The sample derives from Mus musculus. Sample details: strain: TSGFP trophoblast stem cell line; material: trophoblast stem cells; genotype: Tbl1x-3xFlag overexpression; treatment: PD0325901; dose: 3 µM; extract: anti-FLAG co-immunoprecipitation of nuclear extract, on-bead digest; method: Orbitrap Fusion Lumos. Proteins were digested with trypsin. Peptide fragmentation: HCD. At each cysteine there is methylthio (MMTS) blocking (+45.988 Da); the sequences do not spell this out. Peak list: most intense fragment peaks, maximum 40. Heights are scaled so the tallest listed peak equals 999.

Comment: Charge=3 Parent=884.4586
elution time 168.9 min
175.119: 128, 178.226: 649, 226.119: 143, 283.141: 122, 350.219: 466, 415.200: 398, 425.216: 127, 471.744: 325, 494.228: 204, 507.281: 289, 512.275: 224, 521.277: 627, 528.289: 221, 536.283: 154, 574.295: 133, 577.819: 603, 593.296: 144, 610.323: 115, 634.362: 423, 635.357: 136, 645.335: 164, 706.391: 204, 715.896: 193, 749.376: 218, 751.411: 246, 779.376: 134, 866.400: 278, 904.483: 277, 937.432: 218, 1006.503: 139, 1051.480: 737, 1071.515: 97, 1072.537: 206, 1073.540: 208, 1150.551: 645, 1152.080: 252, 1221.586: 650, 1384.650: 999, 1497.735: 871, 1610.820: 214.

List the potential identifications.
VLHADVAPTHILYAVNASWVGLCR
Est. probability: 0.99

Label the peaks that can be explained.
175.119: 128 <y1+>, 178.226: 649 <?>, 226.119: 143 <?>, 283.141: 122 <?>, 350.219: 466 <b3+>, 415.200: 398 <?>, 425.216: 127 <?>, 471.744: 325 <?>, 494.228: 204 <y4+>, 507.281: 289 <?>, 512.275: 224 <b10-H2O++>, 521.277: 627 <b10++>, 528.289: 221 <?>, 536.283: 154 <b5+>, 574.295: 133 <?>, 577.819: 603 <b11++>, 593.296: 144 <y5+>, 610.323: 115 <?>, 634.362: 423 <b12++>, 635.357: 136 <b6+>, 645.335: 164 <?>, 706.391: 204 <b7+>, 715.896: 193 <b13++>, 749.376: 218 <y13++>, 751.411: 246 <b14++>, 779.376: 134 <y6+>, 866.400: 278 <y7+>, 904.483: 277 <b9+>, 937.432: 218 <y8+>, 1006.503: 139 <?>, 1051.480: 737 <y9+>, 1071.515: 97 <?>, 1072.537: 206 <?>, 1073.540: 208 <?>, 1150.551: 645 <y10+>, 1152.080: 252 <?>, 1221.586: 650 <y11+>, 1384.650: 999 <y12+>, 1497.735: 871 <y13+>, 1610.820: 214 <y14+>.

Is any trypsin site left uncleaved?
Zero missed sites.

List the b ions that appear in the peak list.
b3, b5, b6, b7, b9, b10, b11, b12, b13 and b14.

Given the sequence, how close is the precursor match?
Computed m/z 884.4577, giving +1.0 ppm error.

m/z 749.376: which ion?
That's y13++ at m/z 749.376, in other words the last 13 residues (LYAVNASWVGLCR), charge 2+.